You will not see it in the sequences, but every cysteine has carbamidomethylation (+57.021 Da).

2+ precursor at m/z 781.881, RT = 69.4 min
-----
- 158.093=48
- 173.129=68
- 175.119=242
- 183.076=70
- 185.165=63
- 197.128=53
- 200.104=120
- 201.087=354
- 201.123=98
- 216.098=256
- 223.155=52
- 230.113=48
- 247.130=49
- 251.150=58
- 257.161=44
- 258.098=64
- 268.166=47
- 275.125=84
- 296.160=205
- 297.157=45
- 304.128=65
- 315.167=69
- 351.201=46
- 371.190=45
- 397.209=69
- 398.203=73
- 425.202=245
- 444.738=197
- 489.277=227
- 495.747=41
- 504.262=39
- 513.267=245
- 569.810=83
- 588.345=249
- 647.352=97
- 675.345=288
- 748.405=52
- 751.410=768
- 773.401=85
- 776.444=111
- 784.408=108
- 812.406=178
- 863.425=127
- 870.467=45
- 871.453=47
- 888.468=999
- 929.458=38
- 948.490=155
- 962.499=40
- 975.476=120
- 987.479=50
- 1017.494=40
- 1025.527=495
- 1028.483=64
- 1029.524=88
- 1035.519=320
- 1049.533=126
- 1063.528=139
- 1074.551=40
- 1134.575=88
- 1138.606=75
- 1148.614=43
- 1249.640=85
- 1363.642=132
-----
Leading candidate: AQGGDVSGDAAAFGALR
Estimated confidence: fairly high
Mods: none
Formula: C65H103N21O24
Theoretical neutral mass: 1561.7485 Da
Explained intensity: 16%
Bond coverage: 7 of 16
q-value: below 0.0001
From protein: Hydroxyacylglutathione hydrolase (gloB, Q1LL91)
Protein positions: 243-259
Protein's organism: Cupriavidus metallidurans
Neutral mass: 1561.747 Da
Stretches of unproven order: A1-Q2, G8-D9, A10-L16
Identified fragments:
158.093 → y1-17
175.119 → y1
183.076 → b2-17
200.104 → b2
776.444 → y8
948.490 → y10
1017.494 → y11-18
1035.519 → y11
1134.575 → y12
1249.640 → y13
1363.642 → y15

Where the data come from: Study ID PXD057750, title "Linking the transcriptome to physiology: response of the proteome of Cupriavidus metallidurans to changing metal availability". The biological source of the sample is Cupriavidus metallidurans CH34. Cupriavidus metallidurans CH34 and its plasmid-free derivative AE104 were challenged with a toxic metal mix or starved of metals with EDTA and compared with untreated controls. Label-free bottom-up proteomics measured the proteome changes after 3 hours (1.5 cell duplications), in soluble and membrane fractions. Digestion of the proteins employed trypsin. Peptides were fragmented with HCD and the spectra were recorded on Orbitrap Exploris 480.